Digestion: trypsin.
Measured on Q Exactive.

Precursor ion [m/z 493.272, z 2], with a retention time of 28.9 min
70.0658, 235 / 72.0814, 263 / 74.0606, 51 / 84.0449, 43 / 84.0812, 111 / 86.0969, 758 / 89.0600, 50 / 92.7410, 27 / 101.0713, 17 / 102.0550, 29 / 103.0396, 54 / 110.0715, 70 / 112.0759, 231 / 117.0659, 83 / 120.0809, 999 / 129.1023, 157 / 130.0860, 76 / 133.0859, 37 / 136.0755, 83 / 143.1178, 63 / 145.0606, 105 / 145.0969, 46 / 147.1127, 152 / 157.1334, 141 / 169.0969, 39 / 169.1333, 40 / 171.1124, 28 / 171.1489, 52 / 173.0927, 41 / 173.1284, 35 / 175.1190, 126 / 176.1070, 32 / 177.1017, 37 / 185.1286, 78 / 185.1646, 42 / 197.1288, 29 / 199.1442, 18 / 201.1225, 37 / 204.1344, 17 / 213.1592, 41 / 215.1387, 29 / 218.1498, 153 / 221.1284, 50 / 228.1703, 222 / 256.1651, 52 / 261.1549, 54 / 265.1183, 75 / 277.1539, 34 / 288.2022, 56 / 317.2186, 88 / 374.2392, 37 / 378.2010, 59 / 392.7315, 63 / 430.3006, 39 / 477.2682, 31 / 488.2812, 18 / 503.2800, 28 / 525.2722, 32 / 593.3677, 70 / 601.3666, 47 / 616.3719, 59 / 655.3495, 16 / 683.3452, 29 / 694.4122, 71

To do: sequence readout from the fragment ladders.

Neutral mass 984.529 Da (precursor m/z 493.272, 2+).

With water plus a proton (19.018) as the starting point, the y ladder from the C-terminus reads:
y1 147.1127: +128.0949 = K
y2 218.1498: +71.0371 = A
y3 317.2186: +99.0688 = V
y4 430.3006: +113.0820 = L/I
y5 593.3677: +163.0671 = Y
y6 694.4122: +101.0445 = T
The last y ion falls 291.12 short of MH+, which corresponds to perhaps Q + Y (order unknown)

What the steps support is (291.12 Da)TYLVAK; they leave the rest open. Leu and Ile weigh the same, so both are written L.

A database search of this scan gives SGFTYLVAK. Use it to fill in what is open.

291.12: SGF, 291.122 by calculation
The whole peptide comes to 984.528 Da, against 984.529 measured.

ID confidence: high
Interpreted peaks: Imm-V = 72.0814; Imm-T = 74.0606; Imm-K-NH3 = 84.0812; Imm-L/I = 86.0969; a2+ = 117.0659; Imm-F = 120.0809; y1-H2O+ = 129.1023; y1-NH3+ = 130.0860; Imm-Y = 136.0755; internal VA-CO = 143.1178; b2+ = 145.0606; y1+ = 147.1127; internal VA = 171.1124; internal LV-CO = 185.1646; y2-NH3+ = 201.1225; internal LV = 213.1592; y2+ = 218.1498; internal TY = 265.1183; internal YL = 277.1539; y3+ = 317.2186; internal TYL = 378.2010; y4+ = 430.3006; internal TYLV = 477.2682; internal FTYL = 525.2722; y5+ = 593.3677; y6+ = 694.4122